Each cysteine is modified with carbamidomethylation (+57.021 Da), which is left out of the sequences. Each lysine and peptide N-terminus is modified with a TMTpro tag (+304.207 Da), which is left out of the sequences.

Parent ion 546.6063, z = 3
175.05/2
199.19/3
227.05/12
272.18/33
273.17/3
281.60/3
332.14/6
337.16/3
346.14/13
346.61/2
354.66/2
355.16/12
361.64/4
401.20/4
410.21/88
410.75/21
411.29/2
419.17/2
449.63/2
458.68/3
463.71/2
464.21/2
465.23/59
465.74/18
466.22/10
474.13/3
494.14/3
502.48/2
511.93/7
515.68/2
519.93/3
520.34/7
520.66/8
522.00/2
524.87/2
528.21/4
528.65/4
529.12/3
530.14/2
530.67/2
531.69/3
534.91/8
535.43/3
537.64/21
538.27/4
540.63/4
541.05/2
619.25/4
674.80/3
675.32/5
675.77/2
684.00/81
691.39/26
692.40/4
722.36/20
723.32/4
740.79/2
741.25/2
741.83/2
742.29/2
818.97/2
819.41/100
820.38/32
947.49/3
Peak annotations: 272.18 is y2, 401.20 is y3, 538.27 is y4, 722.36 is y6, 361.64 is y6^2+, 410.21 is y7^2+, 947.49 is y8, 465.23 is b1, 691.39 is b3, 346.14 is b3^2+, 684.00 is b9^2+, 520.34 is y4-H2O, 819.41 is y7 or b4, 692.40 is b3 M+1
Call: CPEQPPSHEPR
ID confidence: 0.99
Calculated monoisotopic mass: 1636.7952 Da | Error: +1.1 ppm | Intensity explained: 63% | Protein match: non-specific serine/threonine protein kinase (KY5_7659, A0A291QMD1) | Protein's organism: Streptomyces formicae

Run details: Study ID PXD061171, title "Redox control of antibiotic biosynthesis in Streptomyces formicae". Species sampled: Streptomyces formicae. Sample conditions: material: whole-cell biomass; medium: SFM agar; time: 5 days growth. The protease used was trypsin. Precursors were fragmented using CID; instrument: Orbitrap Eclipse. The fragment scans are low resolution (about ±0.5 m/z).